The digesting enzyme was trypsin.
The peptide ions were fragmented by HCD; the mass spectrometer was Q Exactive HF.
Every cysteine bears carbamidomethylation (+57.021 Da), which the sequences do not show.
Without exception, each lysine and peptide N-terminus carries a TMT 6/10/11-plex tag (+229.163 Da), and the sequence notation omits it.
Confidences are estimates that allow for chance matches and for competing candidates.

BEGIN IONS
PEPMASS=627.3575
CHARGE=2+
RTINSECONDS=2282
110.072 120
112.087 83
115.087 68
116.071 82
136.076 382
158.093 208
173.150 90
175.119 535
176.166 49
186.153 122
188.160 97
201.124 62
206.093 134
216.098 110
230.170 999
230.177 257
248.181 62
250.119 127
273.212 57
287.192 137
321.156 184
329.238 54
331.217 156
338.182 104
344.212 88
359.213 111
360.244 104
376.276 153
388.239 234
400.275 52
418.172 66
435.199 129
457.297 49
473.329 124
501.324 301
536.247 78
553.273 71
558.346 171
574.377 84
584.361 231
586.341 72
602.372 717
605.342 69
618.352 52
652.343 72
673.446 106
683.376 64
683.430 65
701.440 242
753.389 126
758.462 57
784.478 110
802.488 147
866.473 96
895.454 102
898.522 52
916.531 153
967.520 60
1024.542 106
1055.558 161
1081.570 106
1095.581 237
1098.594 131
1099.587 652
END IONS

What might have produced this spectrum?
GTLTVTNYR
Match confidence: 99%
Competing matches: n/a

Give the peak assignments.
175.119 = y1, 338.182 = y2, 553.273 = y4, 652.343 = y5, 753.389 = y6, 866.473 = y7, 967.520 = y8, 287.192 = b1, 388.239 = b2, 501.324 = b3, 602.372 = b4, 701.440 = b5, 802.488 = b6, 916.531 = b7, 158.093 = y1-NH3, 321.156 = y2-NH3, 435.199 = y3-NH3, 536.247 = y4-NH3, 584.361 = b4-H2O, 683.430 = b5-H2O, 784.478 = b6-H2O, 898.522 = b7-H2O, 360.244 = a2, 473.329 = a3, 574.377 = a4, 673.446 = a5, 618.352 = parent-H2O++, 201.124 = int TV, 216.098 = int TN, 112.087 = imm(R-NH3), 136.076 = imm(Y), 230.170 = whole tag

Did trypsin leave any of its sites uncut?
The peptide contains none.

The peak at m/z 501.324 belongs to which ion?
The annotation at m/z 501.324 is b3, which stands for the first 3 residues (GTL), charge 1+.

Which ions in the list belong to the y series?
y1, y2, y4, y5, y6, y7 and y8.